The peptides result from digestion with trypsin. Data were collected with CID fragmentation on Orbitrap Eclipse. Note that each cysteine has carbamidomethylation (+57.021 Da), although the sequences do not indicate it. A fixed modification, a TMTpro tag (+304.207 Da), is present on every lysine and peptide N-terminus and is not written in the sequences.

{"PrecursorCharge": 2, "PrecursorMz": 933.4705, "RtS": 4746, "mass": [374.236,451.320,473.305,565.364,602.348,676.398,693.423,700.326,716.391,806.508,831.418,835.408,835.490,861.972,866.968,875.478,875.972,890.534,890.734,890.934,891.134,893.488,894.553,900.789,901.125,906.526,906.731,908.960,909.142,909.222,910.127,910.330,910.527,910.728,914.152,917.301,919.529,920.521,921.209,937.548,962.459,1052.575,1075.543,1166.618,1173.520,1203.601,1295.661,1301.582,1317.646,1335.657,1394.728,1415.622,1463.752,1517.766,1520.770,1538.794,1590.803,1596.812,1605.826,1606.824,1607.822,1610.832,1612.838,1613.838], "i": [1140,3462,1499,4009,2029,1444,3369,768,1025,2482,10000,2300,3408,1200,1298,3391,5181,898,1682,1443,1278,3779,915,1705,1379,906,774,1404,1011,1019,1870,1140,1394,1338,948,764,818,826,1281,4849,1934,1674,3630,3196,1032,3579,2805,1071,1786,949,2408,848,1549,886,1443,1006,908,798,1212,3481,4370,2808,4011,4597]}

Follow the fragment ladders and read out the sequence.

Precursor: m/z 933.4705; charge: 2+; neutral mass: 1864.926 Da.

y ladder from the C-terminus, baseline water + proton = 19.018:
y1 451.320: +432.302 = K(+304.21)
y2 565.364: +114.044 = N
y3 693.423: +128.059 = Q
y4 806.508: +113.085 = L/I
y5 937.548: +131.040 = M
y6 1052.575: +115.027 = D
y7 1166.618: +114.043 = N
y8 1295.661: +129.043 = E
y9 1394.728: +99.067 = V
Last y ion to MH+: 471.21 = S(+79.97) with the terminal +304.21

Beginning at a proton (1.007), read the b ions from the N-terminus:
b ion 700.326: +699.319 = a gap that this step does not resolve
b ion 1173.520: +473.194 = a gap that this step does not resolve
b ion 1301.582: +128.062 = Q
b ion 1415.622: +114.040 = N
Gap from the last b ion to MH+ - H2O: 432.30 = K(+304.21)

Peptide match S[Phospho]VENDMLQNK; calc. mass 1864.925 Da. The mass differences alone cannot distinguish L from I.

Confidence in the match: confident
Fragment matches: 451.32 (y1 +K), 565.36 (y2 +N), 693.42 (y3 +Q), 806.51 (y4 +L), 937.55 (y5 +M), 1052.58 (y6 +D), 1166.62 (y7 +N), 1295.66 (y8 +E), 1394.73 (y9 +V), 700.33 (b3 +S[Phospho]VE), 1173.52 (b7), 1301.58 (b8 +Q), 1415.62 (b9 +N), 676.40 (y3-NH3), 920.52 (y5-NH3), 473.31 (b2-H3PO4), 602.35 (b3-H3PO4), 716.39 (b4-H3PO4), 831.42 (b5-H3PO4), 962.46 (b6-H3PO4), 1075.54 (b7-H3PO4), 1203.60 (b8-H3PO4), 1317.65 (b9-H3PO4)